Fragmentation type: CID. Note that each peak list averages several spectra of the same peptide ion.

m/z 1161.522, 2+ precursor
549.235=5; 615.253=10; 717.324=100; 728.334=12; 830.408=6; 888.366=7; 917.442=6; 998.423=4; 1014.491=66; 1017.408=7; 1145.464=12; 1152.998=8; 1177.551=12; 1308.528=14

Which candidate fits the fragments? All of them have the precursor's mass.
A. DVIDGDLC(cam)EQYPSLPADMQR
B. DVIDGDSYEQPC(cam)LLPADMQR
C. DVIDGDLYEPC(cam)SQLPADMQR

The peptide is DVIDGDLC(cam)EQYPSLPADMQR (A). How many b and y ions does each candidate match? 12 for A, 4 for B and 5 for C.

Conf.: 99%
Matched peaks:
m/z 549.24: y4
m/z 615.25: b6
m/z 717.32: y6
m/z 728.33: b7
m/z 830.41: y7
m/z 888.37: b8
m/z 917.44: y8
m/z 1014.49: y9
m/z 1017.41: b9
m/z 1145.46: b10
m/z 1153.00: p-NH3^2
m/z 1177.55: y10
m/z 1308.53: b11